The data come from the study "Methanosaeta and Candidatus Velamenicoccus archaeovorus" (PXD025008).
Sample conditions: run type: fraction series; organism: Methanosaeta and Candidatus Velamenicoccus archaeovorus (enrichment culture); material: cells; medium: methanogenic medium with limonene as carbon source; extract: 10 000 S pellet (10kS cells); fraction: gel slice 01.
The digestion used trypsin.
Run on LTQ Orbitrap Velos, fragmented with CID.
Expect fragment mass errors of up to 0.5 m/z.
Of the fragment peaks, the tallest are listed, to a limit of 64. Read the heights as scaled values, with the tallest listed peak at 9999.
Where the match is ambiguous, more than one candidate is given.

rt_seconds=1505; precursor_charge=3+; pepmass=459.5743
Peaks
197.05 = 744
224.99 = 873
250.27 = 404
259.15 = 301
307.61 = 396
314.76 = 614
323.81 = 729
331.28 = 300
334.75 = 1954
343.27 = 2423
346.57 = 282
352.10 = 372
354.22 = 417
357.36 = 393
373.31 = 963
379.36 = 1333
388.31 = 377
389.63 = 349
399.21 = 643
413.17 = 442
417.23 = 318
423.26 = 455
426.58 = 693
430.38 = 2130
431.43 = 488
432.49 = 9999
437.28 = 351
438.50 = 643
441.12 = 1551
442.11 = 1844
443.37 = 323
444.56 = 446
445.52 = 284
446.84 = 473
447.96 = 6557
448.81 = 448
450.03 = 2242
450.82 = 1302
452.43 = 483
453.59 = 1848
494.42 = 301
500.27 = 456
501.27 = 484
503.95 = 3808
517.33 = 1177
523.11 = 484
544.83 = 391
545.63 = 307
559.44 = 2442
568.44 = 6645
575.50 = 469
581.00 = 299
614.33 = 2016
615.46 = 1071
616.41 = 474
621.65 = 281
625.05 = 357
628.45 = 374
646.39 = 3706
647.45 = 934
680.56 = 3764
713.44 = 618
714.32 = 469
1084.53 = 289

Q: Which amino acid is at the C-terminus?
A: It is lysine (K).

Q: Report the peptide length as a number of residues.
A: It contains 11 residues.

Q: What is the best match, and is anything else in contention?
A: QLEM[+15.9949]NVEELKK, 99%

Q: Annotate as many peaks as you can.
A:
mz,ion
568.44,y(9)++
503.95,y(8)++
646.39,y(5)
559.44,y(9)-H2O++
343.27,a(3)
430.38,y(7)++
614.33,b(5)-H2O
453.59,p-H2O+++
379.36,y(9)+++
517.33,y(4)
615.46,b(5)-H2O isotope
373.31,y(6)++
647.45,y(5) isotope
224.99,b(2)-NH3
323.81,y(5)++
501.27,b(4)-NH3
354.22,b(3)-NH3
388.31,y(3)
625.05,y(10)++
1084.53,b(9)-H2O

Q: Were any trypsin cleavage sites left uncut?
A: 1 in total, after K10.